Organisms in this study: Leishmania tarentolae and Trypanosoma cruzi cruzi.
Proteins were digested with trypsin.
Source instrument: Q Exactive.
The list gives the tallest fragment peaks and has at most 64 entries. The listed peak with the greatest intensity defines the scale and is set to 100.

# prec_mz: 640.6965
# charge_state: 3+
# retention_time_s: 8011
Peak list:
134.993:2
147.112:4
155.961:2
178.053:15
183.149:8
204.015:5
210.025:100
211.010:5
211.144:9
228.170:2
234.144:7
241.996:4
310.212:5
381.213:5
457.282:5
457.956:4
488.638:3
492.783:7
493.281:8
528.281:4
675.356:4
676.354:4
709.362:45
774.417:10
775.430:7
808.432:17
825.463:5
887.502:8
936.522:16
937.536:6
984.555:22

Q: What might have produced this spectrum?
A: {"(pyro)-QVVRQDVKPLVFFFSK": "very high"}

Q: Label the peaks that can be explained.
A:
y1 147.112
internal PL-CO 183.149
internal PL 211.144
internal VK 228.170
y2 234.144
internal PLV 310.212
y3 381.213
internal PLVF 457.282
y8++ 492.783
y8++ isotope 493.281
y4 528.281
y5 675.356
b6 709.362
y6 774.417
b7 808.432
y7 887.502
b8 936.522
y8 984.555